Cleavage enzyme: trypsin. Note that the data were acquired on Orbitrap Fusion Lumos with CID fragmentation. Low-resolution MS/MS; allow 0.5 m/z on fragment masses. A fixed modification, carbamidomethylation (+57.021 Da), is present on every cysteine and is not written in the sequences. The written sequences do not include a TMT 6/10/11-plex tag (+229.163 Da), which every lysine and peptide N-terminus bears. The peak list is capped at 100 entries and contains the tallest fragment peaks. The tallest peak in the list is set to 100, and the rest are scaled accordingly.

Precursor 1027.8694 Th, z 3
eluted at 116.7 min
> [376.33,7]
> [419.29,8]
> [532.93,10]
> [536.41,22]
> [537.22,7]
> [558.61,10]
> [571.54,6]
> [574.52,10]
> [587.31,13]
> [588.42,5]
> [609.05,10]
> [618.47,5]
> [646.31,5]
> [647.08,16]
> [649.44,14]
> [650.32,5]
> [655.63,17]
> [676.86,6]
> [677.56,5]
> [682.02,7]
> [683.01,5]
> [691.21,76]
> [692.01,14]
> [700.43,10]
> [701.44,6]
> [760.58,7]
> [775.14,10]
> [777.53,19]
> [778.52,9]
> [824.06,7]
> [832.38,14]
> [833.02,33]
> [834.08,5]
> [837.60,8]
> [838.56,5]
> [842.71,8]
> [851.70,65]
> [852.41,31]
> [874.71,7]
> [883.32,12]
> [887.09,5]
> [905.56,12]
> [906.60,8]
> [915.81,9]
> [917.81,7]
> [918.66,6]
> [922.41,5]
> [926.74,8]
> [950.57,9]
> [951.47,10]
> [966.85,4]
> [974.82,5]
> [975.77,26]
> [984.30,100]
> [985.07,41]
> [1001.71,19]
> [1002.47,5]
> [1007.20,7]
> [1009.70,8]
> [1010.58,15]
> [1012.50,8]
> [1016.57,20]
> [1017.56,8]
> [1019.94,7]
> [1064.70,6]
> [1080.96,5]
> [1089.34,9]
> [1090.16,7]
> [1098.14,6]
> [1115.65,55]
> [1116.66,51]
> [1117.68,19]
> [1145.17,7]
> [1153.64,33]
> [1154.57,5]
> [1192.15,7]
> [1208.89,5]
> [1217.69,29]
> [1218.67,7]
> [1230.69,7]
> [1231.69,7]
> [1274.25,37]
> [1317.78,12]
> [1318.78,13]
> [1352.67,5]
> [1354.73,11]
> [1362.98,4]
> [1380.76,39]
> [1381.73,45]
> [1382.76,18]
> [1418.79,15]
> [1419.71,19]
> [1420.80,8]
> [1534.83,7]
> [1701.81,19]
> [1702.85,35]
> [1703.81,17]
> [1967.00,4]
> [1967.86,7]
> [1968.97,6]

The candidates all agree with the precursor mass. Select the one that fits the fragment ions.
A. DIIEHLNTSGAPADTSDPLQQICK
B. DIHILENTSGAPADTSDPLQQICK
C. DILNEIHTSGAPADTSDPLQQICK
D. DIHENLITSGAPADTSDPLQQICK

Option: A; peptide: DIIEHLNTSGAPADTSDPLQQICK.

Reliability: 99%
Annotation: y1 376.33 | y2 536.41 | y3 649.44 | y4 777.53 | y5 905.56 | y7 1115.65 | y7^2 558.61 | y8 1230.69 | y9 1317.78 | y10 1418.79 | y13 1701.81 | y13^2 851.70 | y14^2 887.09 | y15^2 915.81 | y17^2 1009.70 | b3 571.54 | b4 700.43 | b5 837.60 | b5^2 419.29 | b6 950.57 | b7 1064.70 | b7^2 532.93 | b10^2 655.63 | b11 1380.76 | b11^2 691.21 | b13^2 775.14 | b14^2 832.38 | b15^2 883.32 | b16^2 926.74 | b17 1967.00 | b17^2 984.30 | b19^2 1089.34 | y2 isotope 537.22 | y3 isotope 650.32 | b4 isotope 701.44 | y4 isotope 778.52 | b5 isotope 838.56 | y5 isotope 906.60 | b17 isotope 1967.86